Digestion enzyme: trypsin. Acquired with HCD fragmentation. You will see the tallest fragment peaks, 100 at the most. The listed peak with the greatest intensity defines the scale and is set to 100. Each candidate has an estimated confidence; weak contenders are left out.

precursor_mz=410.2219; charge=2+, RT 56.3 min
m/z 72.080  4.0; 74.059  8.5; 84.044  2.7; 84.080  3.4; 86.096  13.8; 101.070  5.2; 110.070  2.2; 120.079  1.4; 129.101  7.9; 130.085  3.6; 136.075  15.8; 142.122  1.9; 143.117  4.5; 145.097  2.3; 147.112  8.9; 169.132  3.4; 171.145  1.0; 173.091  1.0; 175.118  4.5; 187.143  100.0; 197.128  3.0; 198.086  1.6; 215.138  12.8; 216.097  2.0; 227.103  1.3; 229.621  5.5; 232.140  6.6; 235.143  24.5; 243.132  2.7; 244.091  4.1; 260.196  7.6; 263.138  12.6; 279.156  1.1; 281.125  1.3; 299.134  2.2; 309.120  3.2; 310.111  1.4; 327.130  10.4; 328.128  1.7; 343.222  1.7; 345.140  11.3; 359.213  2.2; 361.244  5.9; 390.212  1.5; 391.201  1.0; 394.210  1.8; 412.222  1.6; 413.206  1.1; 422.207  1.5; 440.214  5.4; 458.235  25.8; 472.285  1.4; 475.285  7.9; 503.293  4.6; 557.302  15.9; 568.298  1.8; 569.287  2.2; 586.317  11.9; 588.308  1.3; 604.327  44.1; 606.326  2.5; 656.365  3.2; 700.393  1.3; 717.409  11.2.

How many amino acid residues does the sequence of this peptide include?
It contains 7 residues.

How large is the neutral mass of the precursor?
M = (m/z − 1.00728) × 2 = 818.429 Da.

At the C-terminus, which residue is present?
Arginine (R)

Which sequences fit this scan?
YVVPEGR
ID confidence: 98%

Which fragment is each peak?
72.08 is Imm-V; 84.04 is Imm-E-18; 136.08 is Imm-Y; 175.12 is y(1); 229.62 is y(4)^2+; 232.14 is y(2); 235.14 is a(2); 263.14 is b(2); 279.16 is y(5)^2+; 458.24 is y(4); 557.30 is y(5); 656.37 is y(6)

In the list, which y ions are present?
y1, y2, y4, y5 and y6.

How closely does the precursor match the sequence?
Calculation gives m/z 410.2216, hence an error of +0.7 ppm.